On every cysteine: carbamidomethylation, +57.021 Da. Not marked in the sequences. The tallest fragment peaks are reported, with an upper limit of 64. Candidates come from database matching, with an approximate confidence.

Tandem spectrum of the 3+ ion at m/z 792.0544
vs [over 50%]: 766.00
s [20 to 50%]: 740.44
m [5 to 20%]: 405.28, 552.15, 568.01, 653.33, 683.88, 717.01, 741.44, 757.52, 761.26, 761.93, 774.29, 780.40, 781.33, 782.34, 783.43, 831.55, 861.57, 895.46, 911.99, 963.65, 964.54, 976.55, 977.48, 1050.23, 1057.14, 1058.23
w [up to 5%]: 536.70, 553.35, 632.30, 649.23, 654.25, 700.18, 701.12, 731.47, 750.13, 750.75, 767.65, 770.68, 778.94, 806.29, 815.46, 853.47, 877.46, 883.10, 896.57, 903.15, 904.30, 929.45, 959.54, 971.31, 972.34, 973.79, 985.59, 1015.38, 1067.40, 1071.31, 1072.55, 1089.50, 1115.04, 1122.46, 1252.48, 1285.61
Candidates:
  NEGSIMSVGTIYNILETFEEK: almost certain
Modified residues: none | Molecular formula: C104H164N24O37S | Monoisotopic mass: 2373.1410 Da | Precursor error: +0.2 ppm | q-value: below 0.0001 | Observed mass: 2373.141 Da
Peak annotations: 405.28: y3 | 552.15: y4 | 553.35: y4 M+1 | 632.30: b6 | 653.33: y5 | 654.25: y5 M+1 | 740.44: b14 2+ | 778.94: y13 2+ | 782.34: y6 | 783.43: y6 M+1 | 877.46: y7-H2O | 895.46: y7 | 896.57: y7 M+1 | 911.99: b17 2+ | 976.55: b10 | 977.48: b10 M+1 | 1089.50: b11 | 1252.48: b12 | 1285.61: y10

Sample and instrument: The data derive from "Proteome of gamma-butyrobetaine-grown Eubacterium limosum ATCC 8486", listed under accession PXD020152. The biological source of the sample is Eubacterium limosum. The peptides come from proteins digested with trypsin. For these measurements the instrument was Orbitrap Fusion. Fragment masses are of low resolution, good to about 0.5 m/z.